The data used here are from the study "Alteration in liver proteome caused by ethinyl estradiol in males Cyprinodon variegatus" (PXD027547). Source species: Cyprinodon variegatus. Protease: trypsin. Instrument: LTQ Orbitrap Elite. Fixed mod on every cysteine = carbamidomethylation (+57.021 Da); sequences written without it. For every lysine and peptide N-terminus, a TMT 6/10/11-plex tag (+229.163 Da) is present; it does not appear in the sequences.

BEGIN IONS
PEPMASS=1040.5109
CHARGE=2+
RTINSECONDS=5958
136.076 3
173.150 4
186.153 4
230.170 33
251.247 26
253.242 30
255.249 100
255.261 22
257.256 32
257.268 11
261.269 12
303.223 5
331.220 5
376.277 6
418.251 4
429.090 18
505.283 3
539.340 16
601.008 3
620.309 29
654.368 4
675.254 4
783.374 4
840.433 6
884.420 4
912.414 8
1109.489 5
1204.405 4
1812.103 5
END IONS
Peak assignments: 376.277 = y1; 539.340 = y2; 654.368 = y3; 840.433 = y5; 331.220 = b1; 418.251 = b2; 505.283 = b3; 620.309 = b4; 783.374 = b5; 912.414 = b6; 1109.489 = b8-H2O; 303.223 = a1; 884.420 = a6; 136.076 = immonium Y; 230.170 = whole tag
Call: TSSDYEQSLGEDYK (confident)
Theoretical neutral mass: 2079.0050 Da
Share of listed intensity explained: 33%
Observed mass: 2079.007 Da
Order not fixed by the main ion series: Q7-L9, G10-E11